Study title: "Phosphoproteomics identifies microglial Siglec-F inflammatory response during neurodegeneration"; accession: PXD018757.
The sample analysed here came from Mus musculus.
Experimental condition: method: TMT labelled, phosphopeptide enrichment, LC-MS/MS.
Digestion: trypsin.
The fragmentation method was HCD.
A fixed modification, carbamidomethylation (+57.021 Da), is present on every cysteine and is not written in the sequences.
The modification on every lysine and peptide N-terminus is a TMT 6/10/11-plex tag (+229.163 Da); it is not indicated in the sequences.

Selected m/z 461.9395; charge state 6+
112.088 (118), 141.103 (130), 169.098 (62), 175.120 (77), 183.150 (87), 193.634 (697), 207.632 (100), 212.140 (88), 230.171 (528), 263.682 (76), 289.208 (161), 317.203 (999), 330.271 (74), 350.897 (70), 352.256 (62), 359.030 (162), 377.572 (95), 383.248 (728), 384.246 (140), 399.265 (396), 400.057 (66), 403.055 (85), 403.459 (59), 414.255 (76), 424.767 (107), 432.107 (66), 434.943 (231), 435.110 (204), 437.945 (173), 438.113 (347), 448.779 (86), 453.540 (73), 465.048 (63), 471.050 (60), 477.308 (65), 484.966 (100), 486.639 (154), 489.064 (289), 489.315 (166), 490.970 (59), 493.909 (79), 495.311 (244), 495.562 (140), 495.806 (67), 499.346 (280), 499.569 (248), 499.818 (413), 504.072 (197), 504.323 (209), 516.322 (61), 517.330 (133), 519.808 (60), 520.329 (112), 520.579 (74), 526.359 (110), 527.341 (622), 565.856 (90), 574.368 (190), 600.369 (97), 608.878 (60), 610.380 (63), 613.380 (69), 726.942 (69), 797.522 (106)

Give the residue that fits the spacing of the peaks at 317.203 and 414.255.
The interval measures 97.052 and matches proline (P), residue mass 97.053.

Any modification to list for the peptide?
Yes, namely oxidation on M4 and phosphorylation on S10.

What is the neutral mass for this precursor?
2765.593 Da, the result of (m/z minus 1.00728) times 6.

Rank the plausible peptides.
- SPLM[Oxidation]PAKPRS[Phospho]PPRPAKPR, high

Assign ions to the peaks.
b1 at 317.203; y8^3 at 383.248; b3 at 527.341; cleaved tag at 230.171; y5^2 at 399.265; a3 at 499.346; y8^2 at 574.368; a1 at 289.208; y7-17^2 at 517.330; imm R-17 at 112.088; PAK internal at 526.359; y5 at 797.522; b9^3 at 484.966; b7^2 at 600.369; y8-17^2 at 565.856; y1 at 175.120; b2 at 414.255; y7^3 at 350.897; b9^2 at 726.942; b4-64 at 610.380; y9-98^2 at 608.878

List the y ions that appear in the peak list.
y1, y5, y7 and y8.

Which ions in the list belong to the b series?
b1, b2, b3, b7 and b9.